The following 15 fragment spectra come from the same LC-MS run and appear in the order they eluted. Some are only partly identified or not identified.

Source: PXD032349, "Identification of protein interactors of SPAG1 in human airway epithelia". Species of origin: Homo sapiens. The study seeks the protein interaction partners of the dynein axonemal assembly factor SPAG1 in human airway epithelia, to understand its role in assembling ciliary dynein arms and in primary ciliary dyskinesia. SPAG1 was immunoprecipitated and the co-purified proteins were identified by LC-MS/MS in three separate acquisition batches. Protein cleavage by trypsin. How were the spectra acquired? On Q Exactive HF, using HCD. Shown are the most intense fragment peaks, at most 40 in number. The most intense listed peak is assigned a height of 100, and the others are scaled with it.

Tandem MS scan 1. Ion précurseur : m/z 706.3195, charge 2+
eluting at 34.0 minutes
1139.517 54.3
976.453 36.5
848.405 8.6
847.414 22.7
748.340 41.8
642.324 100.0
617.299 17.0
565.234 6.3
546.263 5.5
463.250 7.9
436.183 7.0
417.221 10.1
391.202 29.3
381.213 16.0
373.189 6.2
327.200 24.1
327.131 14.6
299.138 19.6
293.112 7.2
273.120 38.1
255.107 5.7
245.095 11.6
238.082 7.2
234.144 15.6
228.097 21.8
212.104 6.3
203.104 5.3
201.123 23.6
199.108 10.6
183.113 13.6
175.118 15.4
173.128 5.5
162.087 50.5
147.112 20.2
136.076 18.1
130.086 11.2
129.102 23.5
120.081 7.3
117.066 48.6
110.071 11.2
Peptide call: [Carbamidomethyl]-SQYEVMAEQNR
Reliability: medium, 70%
Competing matches: nothing close
Assignments:
117.066  a1
136.076  imm. Y
175.118  y1
255.107  b2-H2O
273.120  b2
293.112  internal YE
417.221  y3
436.183  b3
546.263  y4
617.299  y5
748.340  y6
847.414  y7
976.453  y8
1139.517  y9

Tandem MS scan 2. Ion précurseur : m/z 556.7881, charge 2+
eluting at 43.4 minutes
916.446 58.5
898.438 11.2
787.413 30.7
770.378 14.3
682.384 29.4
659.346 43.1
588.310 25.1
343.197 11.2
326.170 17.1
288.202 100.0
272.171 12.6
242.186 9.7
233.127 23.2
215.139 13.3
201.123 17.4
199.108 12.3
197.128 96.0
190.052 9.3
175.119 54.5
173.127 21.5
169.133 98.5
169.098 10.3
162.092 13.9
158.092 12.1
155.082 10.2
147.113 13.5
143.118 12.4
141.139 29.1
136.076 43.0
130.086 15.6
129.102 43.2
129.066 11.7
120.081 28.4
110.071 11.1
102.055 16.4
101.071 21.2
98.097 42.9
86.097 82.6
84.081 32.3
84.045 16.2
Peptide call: [Delta:H(2)C(2)]-VAEQAANDLR
Reliability: medium, 80%
Competing matches: nothing close
Assignments:
84.045  imm. E-H2O
86.097  imm. L/I
98.097  a1
101.071  imm. Q
102.055  imm. E
158.092  y1-NH3
169.133  a2
175.119  y1
197.128  b2
288.202  y2
326.170  b3
588.310  y5
659.346  y6
770.378  y7-NH3
898.438  y8-H2O
916.446  y8

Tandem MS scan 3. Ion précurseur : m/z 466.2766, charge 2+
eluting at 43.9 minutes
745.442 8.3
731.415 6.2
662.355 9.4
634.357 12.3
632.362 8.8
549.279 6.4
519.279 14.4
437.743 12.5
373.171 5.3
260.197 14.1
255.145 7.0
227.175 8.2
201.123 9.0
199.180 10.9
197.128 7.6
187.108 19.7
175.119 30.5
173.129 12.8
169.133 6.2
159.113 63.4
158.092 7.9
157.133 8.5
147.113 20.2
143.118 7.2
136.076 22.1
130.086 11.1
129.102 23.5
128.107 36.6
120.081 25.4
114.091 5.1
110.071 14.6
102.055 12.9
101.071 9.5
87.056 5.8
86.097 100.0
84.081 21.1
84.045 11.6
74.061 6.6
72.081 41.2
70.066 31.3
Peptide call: SVLISGDIK
Reliability: high, 99%
Competing matches: nothing close
Assignments:
72.081  imm. V
84.081  imm. K-NH3
86.097  imm. L/I
129.102  y1-H2O
130.086  y1-NH3
147.113  y1
159.113  a2
173.129  internal IS-CO
187.108  b2
199.180  internal LI-CO
201.123  internal IS
227.175  internal LI
260.197  y2
373.171  internal ISGD
519.279  y5
632.362  y6
745.442  y7

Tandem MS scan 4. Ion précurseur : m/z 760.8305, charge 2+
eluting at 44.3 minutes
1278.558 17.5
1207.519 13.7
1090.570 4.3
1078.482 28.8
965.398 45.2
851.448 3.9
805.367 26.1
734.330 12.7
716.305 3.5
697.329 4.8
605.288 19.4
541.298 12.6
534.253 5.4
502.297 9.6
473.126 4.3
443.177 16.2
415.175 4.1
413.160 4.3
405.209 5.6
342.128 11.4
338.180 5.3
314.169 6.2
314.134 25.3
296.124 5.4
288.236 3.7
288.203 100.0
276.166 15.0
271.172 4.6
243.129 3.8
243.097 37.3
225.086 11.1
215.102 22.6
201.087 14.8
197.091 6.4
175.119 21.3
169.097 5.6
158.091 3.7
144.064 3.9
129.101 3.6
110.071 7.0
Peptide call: [Acetyl]-AEAELC[Carbamidomethyl]AEAEETR
Reliability: medium, 80%
Competing matches: nothing close
Assignments:
158.091  y1-NH3
175.119  y1
201.087  internal EA
215.102  a2
225.086  b2-H2O
243.097  b2
276.166  y2
296.124  b3-H2O
314.134  b3
314.169  internal AEL
405.209  y3
443.177  b4
534.253  y4
605.288  y5
734.330  y6
805.367  y7
965.398  y8
1078.482  y9
1207.519  y10
1278.558  y11

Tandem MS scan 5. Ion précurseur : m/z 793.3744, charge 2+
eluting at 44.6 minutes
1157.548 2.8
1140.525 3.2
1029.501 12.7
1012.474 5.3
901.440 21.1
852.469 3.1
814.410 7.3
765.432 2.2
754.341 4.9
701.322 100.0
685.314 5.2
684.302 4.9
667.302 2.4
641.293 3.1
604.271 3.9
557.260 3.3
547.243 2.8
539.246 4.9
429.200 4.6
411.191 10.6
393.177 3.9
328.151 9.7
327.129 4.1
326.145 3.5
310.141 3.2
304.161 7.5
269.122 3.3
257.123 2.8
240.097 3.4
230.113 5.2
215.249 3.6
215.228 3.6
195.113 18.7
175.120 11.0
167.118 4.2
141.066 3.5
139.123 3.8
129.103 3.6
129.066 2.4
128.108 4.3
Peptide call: [Acetyl]-LGDTQQSIPGNEER
Reliability: fairly high, 85%
Competing matches: nothing close
Assignments:
128.108  a1
175.120  y1
195.113  b2-H2O
230.113  internal TQ
257.123  internal QQ
304.161  y2
310.141  b3-H2O
328.151  b3
411.191  b4-H2O
429.200  b4
539.246  b5-H2O
547.243  y4
557.260  b5
604.271  y5
667.302  b6-H2O
684.302  y6-NH3
685.314  b6
701.322  y6
754.341  b7-H2O
814.410  y7
901.440  y8
1012.474  y9-NH3
1029.501  y9
1140.525  y10-NH3
1157.548  y10

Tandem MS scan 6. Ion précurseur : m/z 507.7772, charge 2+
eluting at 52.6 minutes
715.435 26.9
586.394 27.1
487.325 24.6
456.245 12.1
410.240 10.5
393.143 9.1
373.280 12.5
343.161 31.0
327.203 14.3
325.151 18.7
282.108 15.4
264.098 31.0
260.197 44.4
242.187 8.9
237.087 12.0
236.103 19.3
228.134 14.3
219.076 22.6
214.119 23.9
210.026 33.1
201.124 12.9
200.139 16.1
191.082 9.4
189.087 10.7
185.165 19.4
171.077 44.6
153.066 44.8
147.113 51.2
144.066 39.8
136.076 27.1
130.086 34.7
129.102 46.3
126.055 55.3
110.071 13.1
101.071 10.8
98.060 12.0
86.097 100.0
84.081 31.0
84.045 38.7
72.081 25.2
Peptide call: [Acetyl]-EQEVNILK
Reliability: fairly high, 85%
Competing matches: nothing close
Assignments:
72.081  imm. V
84.045  imm. E-H2O
84.081  imm. K-NH3
86.097  imm. L/I
101.071  imm. Q
129.102  y1-H2O
130.086  y1-NH3
144.066  a1
147.113  y1
242.187  y2-H2O
260.197  y2
282.108  b2-H2O
325.151  internal EVN-H2O
327.203  internal VNI
343.161  internal EVN
373.280  y3
456.245  internal EVNI
487.325  y4
586.394  y5
715.435  y6

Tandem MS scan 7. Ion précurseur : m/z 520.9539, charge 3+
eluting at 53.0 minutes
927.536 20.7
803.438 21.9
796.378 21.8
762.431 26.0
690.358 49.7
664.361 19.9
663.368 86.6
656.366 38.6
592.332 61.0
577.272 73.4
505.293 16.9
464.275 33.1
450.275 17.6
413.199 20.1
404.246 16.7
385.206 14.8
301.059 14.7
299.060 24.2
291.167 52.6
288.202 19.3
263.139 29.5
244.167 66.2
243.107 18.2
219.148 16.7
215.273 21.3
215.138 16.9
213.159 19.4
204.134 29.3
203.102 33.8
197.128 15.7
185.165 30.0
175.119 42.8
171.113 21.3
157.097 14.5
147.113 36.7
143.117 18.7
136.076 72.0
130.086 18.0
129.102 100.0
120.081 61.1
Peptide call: GVNQATAGVVASTISGK selected as M+1
Reliability: high, 98%
Competing matches: nothing close
Assignments:
129.102  a2
130.086  y1-NH3
147.113  y1
157.097  b2
204.134  y2
291.167  y3
404.246  y4
505.293  y5
592.332  y6
663.368  y7
762.431  y8

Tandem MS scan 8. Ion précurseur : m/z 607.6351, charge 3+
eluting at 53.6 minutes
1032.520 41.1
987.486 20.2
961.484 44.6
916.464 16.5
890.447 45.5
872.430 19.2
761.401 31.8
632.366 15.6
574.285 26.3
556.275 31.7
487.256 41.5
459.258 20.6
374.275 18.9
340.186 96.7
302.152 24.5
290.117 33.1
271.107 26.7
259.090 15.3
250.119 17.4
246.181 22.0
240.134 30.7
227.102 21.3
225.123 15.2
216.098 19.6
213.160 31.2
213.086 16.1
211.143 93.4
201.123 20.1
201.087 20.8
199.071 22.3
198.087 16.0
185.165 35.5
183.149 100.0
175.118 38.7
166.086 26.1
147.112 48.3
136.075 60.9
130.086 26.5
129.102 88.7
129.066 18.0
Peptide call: [Delta:H(2)C(2)]-LAEFSSQAAEEEEKVK
Reliability: fairly high, 90%
Competing matches: nothing close
Assignments:
129.102  y1-H2O
130.086  y1-NH3
147.112  y1
183.149  a2
198.087  internal SQ-H2O
201.087  internal AE
211.143  b2
216.098  internal SQ
246.181  y2
259.090  internal EE
340.186  b3
374.275  y3
459.258  a4
487.256  b4
556.275  b5-H2O
574.285  b5
632.366  y5
761.401  y6
872.430  y7-H2O
890.447  y7
961.484  y8
1032.520  y9

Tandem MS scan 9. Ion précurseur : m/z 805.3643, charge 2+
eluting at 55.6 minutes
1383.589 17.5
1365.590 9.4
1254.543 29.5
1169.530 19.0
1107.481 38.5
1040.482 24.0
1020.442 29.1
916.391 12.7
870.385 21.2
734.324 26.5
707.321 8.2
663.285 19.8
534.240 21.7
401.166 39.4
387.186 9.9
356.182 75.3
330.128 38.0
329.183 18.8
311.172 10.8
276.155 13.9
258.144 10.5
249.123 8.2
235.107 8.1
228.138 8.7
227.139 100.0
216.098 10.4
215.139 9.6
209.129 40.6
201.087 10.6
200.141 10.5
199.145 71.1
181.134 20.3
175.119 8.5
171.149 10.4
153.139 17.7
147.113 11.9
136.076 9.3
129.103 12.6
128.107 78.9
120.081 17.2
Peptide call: [Acetyl]-LAEFSSQAAEEEEK
Reliability: medium, 75%
Competing matches: nothing close
Assignments:
120.081  imm. F
128.107  a1
129.103  y1-H2O
147.113  y1
199.145  a2
201.087  internal AE
209.129  b2-H2O
216.098  internal SQ
227.139  b2
235.107  internal FS
258.144  y2-H2O
276.155  y2
330.128  internal AEE
356.182  b3
387.186  y3-H2O
401.166  internal AAEE
534.240  y4
663.285  y5
734.324  y6
916.391  y8-NH3
1020.442  y9
1107.481  y10
1254.543  y11
1365.590  y12-H2O
1383.589  y12

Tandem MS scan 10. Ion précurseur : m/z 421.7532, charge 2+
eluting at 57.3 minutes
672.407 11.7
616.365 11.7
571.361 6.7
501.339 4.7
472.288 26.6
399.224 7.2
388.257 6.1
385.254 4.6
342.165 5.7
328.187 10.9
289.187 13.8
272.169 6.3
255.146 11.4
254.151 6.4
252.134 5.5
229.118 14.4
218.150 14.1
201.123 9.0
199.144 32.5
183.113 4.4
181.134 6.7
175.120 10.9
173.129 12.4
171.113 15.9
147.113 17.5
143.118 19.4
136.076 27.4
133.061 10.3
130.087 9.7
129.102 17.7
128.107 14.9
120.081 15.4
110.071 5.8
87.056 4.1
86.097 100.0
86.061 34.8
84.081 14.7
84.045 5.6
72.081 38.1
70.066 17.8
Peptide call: [Acetyl]-ALDLVAAK
Reliability: fairly high, 90%
Competing matches: nothing close
Assignments:
72.081  imm. V
84.081  imm. K-NH3
86.061  a1
86.097  imm. L/I
129.102  y1-H2O
130.087  y1-NH3
143.118  internal VA-CO
147.113  y1
171.113  internal VA
199.144  a2
201.123  y2-NH3
218.150  y2
229.118  internal LD
289.187  y3
328.187  internal DLV
342.165  b3
388.257  y4
399.224  internal DLVA
501.339  y5
616.365  y6

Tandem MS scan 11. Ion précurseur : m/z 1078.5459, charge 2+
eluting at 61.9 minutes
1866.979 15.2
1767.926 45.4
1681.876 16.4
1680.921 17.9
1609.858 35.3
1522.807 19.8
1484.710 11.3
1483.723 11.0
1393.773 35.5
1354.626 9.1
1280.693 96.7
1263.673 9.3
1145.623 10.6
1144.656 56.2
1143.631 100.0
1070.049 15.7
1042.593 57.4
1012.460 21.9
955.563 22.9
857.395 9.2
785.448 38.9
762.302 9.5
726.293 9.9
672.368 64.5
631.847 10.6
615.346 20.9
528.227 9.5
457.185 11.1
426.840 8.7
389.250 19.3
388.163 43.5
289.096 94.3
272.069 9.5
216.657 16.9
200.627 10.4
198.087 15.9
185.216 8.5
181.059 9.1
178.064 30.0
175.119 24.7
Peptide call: C[Carbamidomethyl]QVSASELHTSGILGPETLR selected as M+1
Reliability: high, 99%
Competing matches: nothing close
Assignments:
175.119  y1
272.069  b2-NH3
289.096  b2
388.163  b3
389.250  y3
457.185  b4-H2O
528.227  b5-H2O
615.346  y5
631.847  y12-H2O^2+
672.368  y6
762.302  b7
785.448  y7
857.395  b8-H2O
955.563  y9
1012.460  b9
1042.593  y10
1143.631  y11
1263.673  y12-NH3
1280.693  y12
1393.773  y13
1483.723  b14
1522.807  y14
1609.858  y15
1680.921  y16
1767.926  y17
1866.979  y18

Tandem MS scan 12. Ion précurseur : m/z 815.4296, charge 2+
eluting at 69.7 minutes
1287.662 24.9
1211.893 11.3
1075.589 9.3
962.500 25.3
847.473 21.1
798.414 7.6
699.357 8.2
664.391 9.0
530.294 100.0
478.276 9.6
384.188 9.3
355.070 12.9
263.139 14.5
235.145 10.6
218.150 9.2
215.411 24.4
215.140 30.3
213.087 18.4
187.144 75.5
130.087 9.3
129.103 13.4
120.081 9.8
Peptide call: TIQPDLN[Deamidated]GFIPGSAAK
Reliability: fairly high, 90%
Competing matches: nothing close
Assignments:
120.081  imm. F
129.103  y1-H2O
130.087  y1-NH3
187.144  a2
213.087  internal PD
215.140  b2
218.150  y2
384.188  internal PGSAA
530.294  y6
699.357  y14-H2O^2+
847.473  y9
962.500  y10
1075.589  y11
1287.662  y13

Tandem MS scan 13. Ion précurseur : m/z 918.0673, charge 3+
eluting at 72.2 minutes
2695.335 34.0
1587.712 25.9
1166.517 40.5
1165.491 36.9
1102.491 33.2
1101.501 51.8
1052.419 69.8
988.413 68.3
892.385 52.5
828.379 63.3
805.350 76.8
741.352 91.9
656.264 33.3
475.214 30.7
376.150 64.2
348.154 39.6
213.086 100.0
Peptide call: YFNAGQTC[Carbamidomethyl]VAPDYVLC[Carbamidomethyl]SPEM[Oxidation]QER selected as M+1
Reliability: low, 60%
Competing matches: nothing close
Assignments:
376.150  internal PDY
741.352  y6-CH4SO
805.350  y6
892.385  y7
988.413  y8-CH4SO
1052.419  y8
1101.501  y9-CH4SO
1165.491  y9

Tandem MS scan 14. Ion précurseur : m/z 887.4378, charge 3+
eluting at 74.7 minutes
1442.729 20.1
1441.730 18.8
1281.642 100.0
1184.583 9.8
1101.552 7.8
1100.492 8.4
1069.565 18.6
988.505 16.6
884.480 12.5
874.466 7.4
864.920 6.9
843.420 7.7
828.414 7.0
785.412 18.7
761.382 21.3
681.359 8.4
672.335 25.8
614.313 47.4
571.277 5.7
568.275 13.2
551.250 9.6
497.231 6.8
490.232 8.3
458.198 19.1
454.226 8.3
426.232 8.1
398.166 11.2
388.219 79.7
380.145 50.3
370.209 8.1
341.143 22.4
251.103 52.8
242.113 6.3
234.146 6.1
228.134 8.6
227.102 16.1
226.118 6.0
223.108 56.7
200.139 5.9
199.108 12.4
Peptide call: VVGSM[Oxidation]PTAGSAGSVPEN[Deamidated]LNLFPEPGSK selected as M+1
Reliability: medium, 75%
Competing matches: VVGSM[Oxidation]PTAGSAGSVPENLNLFPEPGSK selected as M+2 (very low, 15%)
Assignments (first sequence):
234.146  y2
242.113  internal PGS
370.209  y4-H2O
388.219  y4
426.232  b5-CH4SO
490.232  b5
614.313  y6
761.382  y7
843.420  y16^2+
874.466  y8
988.505  y9

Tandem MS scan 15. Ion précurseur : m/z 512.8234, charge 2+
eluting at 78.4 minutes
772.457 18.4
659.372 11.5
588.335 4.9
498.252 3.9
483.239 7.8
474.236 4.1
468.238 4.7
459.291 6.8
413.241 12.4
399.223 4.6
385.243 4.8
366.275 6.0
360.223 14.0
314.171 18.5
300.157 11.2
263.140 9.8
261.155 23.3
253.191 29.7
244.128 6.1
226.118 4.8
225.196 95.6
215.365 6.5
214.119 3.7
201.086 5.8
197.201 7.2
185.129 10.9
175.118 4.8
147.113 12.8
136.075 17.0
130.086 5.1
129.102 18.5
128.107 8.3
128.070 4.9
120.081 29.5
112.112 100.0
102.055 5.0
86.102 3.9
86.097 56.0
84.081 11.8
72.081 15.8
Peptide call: [Delta:H(2)C(2)]-IIIAEVVNK
Reliability: fairly high, 85%
Competing matches: nothing close
Assignments:
72.081  imm. V
84.081  imm. K-NH3
86.097  imm. L/I
102.055  imm. E
112.112  a1
129.102  y1-H2O
130.086  y1-NH3
147.113  y1
185.129  internal IA
201.086  internal AE
214.119  internal VN
225.196  a2
244.128  y2-NH3
253.191  b2
261.155  y2
300.157  internal AEV
314.171  internal IAE
360.223  y3
366.275  b3
399.223  internal AEVV
413.241  internal IAEV
459.291  y4
588.335  y5
659.372  y6
772.457  y7